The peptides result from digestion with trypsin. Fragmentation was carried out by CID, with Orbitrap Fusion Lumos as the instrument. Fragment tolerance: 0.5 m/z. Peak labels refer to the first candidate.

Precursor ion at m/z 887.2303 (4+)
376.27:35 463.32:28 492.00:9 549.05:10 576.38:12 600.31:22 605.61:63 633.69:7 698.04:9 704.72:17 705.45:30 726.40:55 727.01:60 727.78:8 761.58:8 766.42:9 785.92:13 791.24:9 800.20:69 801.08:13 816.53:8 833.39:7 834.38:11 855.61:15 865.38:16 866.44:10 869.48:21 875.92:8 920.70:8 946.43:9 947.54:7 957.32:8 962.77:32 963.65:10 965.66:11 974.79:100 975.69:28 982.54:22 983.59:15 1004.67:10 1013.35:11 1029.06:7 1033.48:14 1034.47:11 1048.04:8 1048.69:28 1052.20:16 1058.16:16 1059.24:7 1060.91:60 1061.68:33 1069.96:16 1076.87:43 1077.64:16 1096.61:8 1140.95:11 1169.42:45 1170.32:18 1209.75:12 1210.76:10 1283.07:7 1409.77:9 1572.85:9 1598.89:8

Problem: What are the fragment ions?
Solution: {"376.27": "y1 +K[+229.1629]", "463.32": "y2 +S", "576.38": "y3 +L", "705.45": "y4 +E", "834.38": "y5 +E", "761.58": "y11^2+", "974.79": "y15^2+", "1048.04": "y16^2+ +F", "1076.87": "y17^2+ +G", "1140.95": "y18^2+ +Q", "1169.42": "y19^2+ +G", "1283.07": "y21^2+ +NL", "600.31": "b4", "982.54": "b8", "492.00": "b8^2+", "1096.61": "b9 +N", "1209.75": "b10 +L", "605.61": "b10^2+", "698.04": "b12^2+ +GQ", "726.40": "b13^2+ +G", "1598.89": "b14 +F", "800.20": "b14^2+", "962.77": "b17^2+ +PDI", "1013.35": "b18^2+ +T", "1069.96": "b19^2+ +L", "816.53": "y5-H2O", "766.42": "b6-H2O", "1060.91": "b19-H2O^2+", "983.59": "b8 iso1", "1210.76": "b10 iso1"}

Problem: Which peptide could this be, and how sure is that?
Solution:
1. [+229.1629]-LAADPSVVNLGQGFPDITLPSYVQEELSK[+229.1629] (99%)